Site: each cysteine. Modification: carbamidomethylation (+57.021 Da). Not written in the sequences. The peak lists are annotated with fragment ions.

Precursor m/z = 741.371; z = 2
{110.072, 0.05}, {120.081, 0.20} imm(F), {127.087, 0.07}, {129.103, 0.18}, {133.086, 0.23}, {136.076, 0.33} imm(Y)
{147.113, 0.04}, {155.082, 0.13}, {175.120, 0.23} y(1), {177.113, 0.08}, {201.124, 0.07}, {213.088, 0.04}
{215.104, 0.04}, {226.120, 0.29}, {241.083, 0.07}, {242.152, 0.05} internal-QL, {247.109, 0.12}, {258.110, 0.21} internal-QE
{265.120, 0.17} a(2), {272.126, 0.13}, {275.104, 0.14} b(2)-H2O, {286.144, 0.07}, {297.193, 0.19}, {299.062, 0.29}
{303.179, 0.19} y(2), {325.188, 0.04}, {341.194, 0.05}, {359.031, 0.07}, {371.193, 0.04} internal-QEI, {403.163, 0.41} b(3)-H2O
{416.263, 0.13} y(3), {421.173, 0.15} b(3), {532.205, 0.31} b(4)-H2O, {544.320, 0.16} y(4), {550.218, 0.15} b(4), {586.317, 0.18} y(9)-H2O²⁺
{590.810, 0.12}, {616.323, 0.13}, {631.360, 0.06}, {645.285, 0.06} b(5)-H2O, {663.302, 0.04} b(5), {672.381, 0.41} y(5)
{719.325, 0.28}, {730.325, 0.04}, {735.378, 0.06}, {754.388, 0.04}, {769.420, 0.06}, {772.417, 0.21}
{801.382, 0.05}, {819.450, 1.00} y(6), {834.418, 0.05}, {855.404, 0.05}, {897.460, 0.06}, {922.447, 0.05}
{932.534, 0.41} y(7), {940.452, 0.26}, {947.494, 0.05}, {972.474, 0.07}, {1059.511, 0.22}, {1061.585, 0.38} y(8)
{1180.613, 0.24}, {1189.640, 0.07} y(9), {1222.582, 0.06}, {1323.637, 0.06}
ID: EYQEIFQQLQR
Probability: 90%
Modified residues: none
Calculated monoisotopic mass: 1480.7310 Da
Matched intensity: 55%
Bond coverage: 9 of 10
Order not shown by the fragments: E1-Y2

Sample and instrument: The sample was sourced from Homo sapiens. Peptides were produced with trypsin as the protease. Fragmentation: HCD.